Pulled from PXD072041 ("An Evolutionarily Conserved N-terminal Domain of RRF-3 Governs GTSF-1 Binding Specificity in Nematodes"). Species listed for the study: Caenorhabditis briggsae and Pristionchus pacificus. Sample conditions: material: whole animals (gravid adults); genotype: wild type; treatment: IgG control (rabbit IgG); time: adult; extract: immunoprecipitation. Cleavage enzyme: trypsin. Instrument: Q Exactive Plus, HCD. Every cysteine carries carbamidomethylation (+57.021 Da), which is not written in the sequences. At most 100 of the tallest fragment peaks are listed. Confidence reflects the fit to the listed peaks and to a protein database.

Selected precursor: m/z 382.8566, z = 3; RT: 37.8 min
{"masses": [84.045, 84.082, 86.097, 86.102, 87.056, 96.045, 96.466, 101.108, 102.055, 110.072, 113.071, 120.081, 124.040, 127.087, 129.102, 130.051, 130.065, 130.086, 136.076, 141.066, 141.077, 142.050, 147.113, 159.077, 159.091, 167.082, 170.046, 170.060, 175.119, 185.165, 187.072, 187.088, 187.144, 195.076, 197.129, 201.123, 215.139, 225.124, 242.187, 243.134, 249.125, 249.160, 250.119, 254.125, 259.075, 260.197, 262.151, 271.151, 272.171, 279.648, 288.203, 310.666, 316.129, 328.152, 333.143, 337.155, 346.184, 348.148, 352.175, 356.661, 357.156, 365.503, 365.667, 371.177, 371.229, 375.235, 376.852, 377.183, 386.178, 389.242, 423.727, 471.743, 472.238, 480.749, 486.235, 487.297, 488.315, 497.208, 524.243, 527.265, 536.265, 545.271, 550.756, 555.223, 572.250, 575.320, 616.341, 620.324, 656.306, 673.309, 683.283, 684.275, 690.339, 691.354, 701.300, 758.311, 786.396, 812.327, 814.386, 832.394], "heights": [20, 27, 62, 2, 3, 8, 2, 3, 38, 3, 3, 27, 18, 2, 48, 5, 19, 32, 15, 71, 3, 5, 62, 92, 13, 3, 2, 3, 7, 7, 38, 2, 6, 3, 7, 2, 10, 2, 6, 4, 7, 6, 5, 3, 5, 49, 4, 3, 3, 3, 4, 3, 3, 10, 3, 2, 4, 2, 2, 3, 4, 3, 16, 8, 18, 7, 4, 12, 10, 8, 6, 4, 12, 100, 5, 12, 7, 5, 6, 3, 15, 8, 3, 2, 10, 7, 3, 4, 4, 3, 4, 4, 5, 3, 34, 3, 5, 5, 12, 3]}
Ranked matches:
1. GENRDWELK 0.99
Molecular formula: C49H75N15O17
Calculated mass: 1145.5465 Da
Precursor mass error: +1.2 ppm
Intensity explained: 60%
Order not fixed by the main ion series: R4-D5
Annotation:
147.11  y1
260.20  y2
389.24  y3
575.32  y4
423.73  y6++
480.75  y7++
545.27  y8++
187.07  b2
129.10  y1-H2O
130.09  y1-NH3
242.19  y2-H2O
371.23  y3-H2O
279.65  y4-NH3++
471.74  y7-H2O++
472.24  y7-NH3++
536.27  y8-H2O++
159.08  a2
376.85  parent-H2O+++
377.18  parent-NH3+++
215.14  int. EL-CO
225.12  int. EL-H2O
243.13  int. EL
271.15  int. NR
316.13  int. WE
386.18  int. NRD
84.05  imm. E-H2O
84.08  imm. K-NH3
86.10  imm. L/I
87.06  imm. N
101.11  imm. K
102.06  imm. E
159.09  imm. W